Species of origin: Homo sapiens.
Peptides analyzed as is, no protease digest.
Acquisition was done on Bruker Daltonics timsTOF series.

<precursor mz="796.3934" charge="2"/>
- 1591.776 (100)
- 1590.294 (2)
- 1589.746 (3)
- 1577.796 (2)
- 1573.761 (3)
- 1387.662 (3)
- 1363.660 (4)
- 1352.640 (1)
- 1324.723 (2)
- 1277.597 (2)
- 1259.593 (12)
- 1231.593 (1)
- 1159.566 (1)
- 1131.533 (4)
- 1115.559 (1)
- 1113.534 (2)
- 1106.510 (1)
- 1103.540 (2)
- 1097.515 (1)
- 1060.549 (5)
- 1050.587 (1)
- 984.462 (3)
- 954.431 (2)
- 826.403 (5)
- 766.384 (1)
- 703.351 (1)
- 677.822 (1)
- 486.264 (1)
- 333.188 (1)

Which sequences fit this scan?
#1 VETRPAGDGTFQKW (99%)

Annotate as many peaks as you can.
333.188 is y2 | 486.264 is b4 | 766.384 is y6 | 826.403 is b8 | 984.462 is b10 | 1103.540 is a11 | 1106.510 is y10 | 1113.534 is b11-H2O | 1131.533 is b11 | 1231.593 is a12 | 1259.593 is b12 | 1363.660 is y12 | 1387.662 is b13 | 1591.776 is precursor

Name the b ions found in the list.
b4, b8, b10, b11, b12 and b13.